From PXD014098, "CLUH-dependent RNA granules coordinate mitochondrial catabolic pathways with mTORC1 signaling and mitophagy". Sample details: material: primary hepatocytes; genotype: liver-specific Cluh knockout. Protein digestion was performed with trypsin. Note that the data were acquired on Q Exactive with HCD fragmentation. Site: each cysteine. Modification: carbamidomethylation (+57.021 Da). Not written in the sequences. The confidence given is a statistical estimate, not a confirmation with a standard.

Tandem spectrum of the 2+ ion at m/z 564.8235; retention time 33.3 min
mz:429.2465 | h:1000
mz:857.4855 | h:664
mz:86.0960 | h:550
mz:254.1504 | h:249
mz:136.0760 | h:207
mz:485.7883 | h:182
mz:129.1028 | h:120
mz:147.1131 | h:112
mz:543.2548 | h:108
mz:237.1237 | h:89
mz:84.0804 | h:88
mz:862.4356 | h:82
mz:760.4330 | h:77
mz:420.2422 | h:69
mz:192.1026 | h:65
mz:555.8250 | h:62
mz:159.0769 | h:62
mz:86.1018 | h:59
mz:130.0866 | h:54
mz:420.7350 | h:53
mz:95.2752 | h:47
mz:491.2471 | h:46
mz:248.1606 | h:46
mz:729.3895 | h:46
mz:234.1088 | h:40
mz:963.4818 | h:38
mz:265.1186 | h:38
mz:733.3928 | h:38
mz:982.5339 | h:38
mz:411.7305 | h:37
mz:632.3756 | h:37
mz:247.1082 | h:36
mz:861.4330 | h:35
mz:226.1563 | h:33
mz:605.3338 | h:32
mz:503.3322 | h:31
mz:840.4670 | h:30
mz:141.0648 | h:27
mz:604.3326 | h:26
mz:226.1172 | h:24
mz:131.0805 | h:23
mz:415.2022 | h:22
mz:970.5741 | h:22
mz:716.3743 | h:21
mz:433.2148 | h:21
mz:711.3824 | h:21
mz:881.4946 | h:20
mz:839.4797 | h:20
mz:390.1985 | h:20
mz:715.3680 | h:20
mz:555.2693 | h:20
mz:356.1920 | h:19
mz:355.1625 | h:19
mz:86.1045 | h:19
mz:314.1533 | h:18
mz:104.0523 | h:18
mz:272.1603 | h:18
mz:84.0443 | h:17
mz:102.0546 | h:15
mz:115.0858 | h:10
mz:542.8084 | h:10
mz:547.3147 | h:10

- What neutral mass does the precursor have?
  Subtract 1.00728 from the m/z and multiply the result by 2: 1127.632 Da.

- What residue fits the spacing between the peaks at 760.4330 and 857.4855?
  It works out to 97.0525, which fits proline (P) (residue mass 97.0528).

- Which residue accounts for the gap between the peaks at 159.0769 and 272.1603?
  It works out to 113.0834, which fits leucine or isoleucine (L/I) (residue mass 113.0841).

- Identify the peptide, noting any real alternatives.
  GTLPQERVTK (confidence 99%)

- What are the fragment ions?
  429.2465,y7++
857.4855,y7
86.0960,imm L/I
254.1504,b3-H2O
485.7883,y8++
129.1028,y1-H2O
147.1131,y1
84.0804,imm K-NH3
760.4330,y6
420.2422,y7-H2O++
159.0769,b2
130.0866,y1-NH3
420.7350,y7-NH3++
248.1606,y2
982.5339,b9
632.3756,y5
503.3322,y4
840.4670,y7-NH3
141.0648,b2-H2O
226.1172,internal PQ
131.0805,a2
970.5741,y8
711.3824,internal PQERVT
881.4946,b8
839.4797,y7-H2O
355.1625,internal PQE
272.1603,b3
84.0443,imm E-H2O
102.0546,imm E

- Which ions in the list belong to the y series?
  y1, y2, y4, y5, y6, y7 and y8.

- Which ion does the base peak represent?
  The peak at m/z 429.2465 is assigned to y7++, which represents the last 7 residues (PQERVTK), charge 2+.